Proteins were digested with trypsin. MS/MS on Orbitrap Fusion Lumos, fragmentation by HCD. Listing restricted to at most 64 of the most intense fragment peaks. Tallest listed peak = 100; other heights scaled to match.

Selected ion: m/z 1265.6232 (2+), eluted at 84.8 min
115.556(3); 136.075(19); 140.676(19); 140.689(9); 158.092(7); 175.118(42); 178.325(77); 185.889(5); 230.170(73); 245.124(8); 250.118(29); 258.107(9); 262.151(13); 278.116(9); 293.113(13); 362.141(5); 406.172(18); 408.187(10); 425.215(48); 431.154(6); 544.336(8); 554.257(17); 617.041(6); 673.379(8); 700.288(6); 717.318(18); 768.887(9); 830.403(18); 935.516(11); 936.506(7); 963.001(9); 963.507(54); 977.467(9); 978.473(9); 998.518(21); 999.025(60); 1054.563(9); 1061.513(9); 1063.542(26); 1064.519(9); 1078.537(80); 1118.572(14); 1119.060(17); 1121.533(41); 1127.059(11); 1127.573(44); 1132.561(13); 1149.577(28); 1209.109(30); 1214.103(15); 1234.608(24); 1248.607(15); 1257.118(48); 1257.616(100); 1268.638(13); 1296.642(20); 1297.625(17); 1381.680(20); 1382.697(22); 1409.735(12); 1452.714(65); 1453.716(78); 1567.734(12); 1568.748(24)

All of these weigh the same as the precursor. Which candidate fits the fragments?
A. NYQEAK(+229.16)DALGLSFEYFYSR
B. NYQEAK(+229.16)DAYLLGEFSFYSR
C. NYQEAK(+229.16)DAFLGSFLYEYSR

Candidate C: NYQEAK(+229.16)DAFLGSFLYEYSR. Count of matched b and y ions: 14 for A, 14 for B and 23 for C.

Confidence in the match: secure
Fragment ions: precursor-17^2+ M+1 1257.616; b7 1078.537; y12 M+1 1453.716; tag ion 230.170; y12 1452.714; b6 963.507; y3 425.215; precursor-17^2+ 1257.118; y1 175.118; y9 1121.533; a2 250.118; b8 1149.577; y10 1234.608; y15^2+ 998.518; b9 1296.642; y11 1381.680; imm(Y) 136.075; y5 717.318; y6 830.403; b3 406.172; y4 554.257; y17-17^2+ 1118.572; a9 1268.638; y2 262.151; int(YE) 293.113; b8-17 1132.561; y13 1567.734; b10 1409.735; y17^2+ 1127.059; a6 935.516; y3-17 408.187; int(QE) 258.107; y7 M+1 978.473; b2 278.116; b7-17 1061.513; y8 1064.519; y14^2+ 963.001; y7 977.467; b12-17^2+ 768.887; y2-17 245.124; y1-17 158.092; y5-17 700.288